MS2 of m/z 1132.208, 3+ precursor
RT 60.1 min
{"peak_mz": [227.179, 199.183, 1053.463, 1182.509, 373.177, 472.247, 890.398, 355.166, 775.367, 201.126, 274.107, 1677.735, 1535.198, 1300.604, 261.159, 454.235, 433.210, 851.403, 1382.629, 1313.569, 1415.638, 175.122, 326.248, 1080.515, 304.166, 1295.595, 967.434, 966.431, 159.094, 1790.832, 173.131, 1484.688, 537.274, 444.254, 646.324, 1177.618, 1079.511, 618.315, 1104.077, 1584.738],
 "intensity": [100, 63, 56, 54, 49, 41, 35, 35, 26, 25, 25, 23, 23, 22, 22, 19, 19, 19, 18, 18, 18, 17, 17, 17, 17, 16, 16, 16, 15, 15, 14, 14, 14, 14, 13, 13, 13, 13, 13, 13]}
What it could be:
- LLVTTQLDMLEHEDWSTSLEYDENVEER, 90%
Mods: none
Chemical formula: C146H224N36O55S
Theoretical neutral mass: 3393.5558 Da
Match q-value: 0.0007
Precursor neutral mass: 3393.602 Da
Stretches of unproven order: T4-L7, D8-T17, N24-V25
Fragment assignments: imm. W (159.094), VT-CO internal (173.131), y1 (175.122), a2 (199.183), VT internal (201.126), b2 (227.179), y2 (304.166), b3 (326.248), y3 (433.210), TTQL internal (444.254), y5 (646.324), y6 (775.367), y7 (890.398), y8 (1053.463), y9 (1182.509), y10 (1295.595), y21++ (1313.569), y11 (1382.629), y25++ (1535.198)
Another precursor seems to contribute: GDTVVIDFDGYLDGEQFEGGK [z=2] - y3 (261.159), b3 (274.107), b4 (373.177), b5 (472.247), y5 (537.274), y8 (851.403), y9 (966.431), y10 (1079.511)

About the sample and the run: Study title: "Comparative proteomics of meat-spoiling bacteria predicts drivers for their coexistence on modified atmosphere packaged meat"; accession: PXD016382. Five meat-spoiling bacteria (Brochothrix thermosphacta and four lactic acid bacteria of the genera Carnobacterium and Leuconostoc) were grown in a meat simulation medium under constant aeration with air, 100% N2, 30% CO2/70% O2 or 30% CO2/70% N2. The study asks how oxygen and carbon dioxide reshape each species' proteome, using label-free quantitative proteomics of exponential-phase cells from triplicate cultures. Experimental condition: material: bacterial cells; medium: meat simulation medium; time: exponential growth phase. The protein sample was treated with trypsin for digestion. Instrument and fragmentation method: Q Exactive HF-X, HCD.